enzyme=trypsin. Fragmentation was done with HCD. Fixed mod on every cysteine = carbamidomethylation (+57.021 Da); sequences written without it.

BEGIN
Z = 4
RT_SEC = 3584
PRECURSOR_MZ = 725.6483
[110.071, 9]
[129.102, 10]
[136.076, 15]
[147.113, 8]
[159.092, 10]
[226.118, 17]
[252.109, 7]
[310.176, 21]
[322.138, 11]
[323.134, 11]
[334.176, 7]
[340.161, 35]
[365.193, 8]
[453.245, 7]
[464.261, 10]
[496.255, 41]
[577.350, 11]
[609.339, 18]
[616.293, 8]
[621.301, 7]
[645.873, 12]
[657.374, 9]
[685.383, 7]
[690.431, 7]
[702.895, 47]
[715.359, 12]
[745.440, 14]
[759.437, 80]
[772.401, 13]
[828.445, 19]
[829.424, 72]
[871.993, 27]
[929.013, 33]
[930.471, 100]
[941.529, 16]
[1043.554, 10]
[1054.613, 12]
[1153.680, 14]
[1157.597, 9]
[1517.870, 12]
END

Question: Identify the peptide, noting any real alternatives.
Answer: {"VSEGKDVLLLVHNLPQNLTGYIWYK": "99%"}

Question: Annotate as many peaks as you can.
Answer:
| m/z | ion |
|---|---|
| 110.071 | imm H |
| 129.102 | y1-H2O |
| 136.076 | imm Y |
| 147.113 | y1 |
| 159.092 | imm W |
| 226.118 | internal PQ |
| 252.109 | internal HN |
| 310.176 | y2 |
| 322.138 | internal TGY |
| 334.176 | internal GYI |
| 340.161 | internal PQN |
| 365.193 | internal HNL |
| 453.245 | internal NLPQ |
| 464.261 | internal LVHN |
| 496.255 | y3 |
| 609.339 | y4 |
| 616.293 | b6 |
| 645.873 | b12 2+ |
| 657.374 | b18 3+ |
| 702.895 | b13 2+ |
| 715.359 | b7 |
| 759.437 | b14 2+ |
| 772.401 | y5 |
| 828.445 | b8 |
| 829.424 | y6 |
| 871.993 | b16 2+ |
| 929.013 | b17 2+ |
| 930.471 | y7 |
| 941.529 | b9 |
| 1043.554 | y8 |
| 1054.613 | b10 |
| 1153.680 | b11 |
| 1157.597 | y9 |
| 1517.870 | b14 |

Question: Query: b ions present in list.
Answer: b6, b7, b8, b9, b10, b11, b12, b13, b14, b16, b17 and b18.

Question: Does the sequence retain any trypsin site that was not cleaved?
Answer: Yes, 1: after K5.

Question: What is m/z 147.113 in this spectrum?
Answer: Ion y1 is the peak at m/z 147.113: the last residue (K), charge 1+.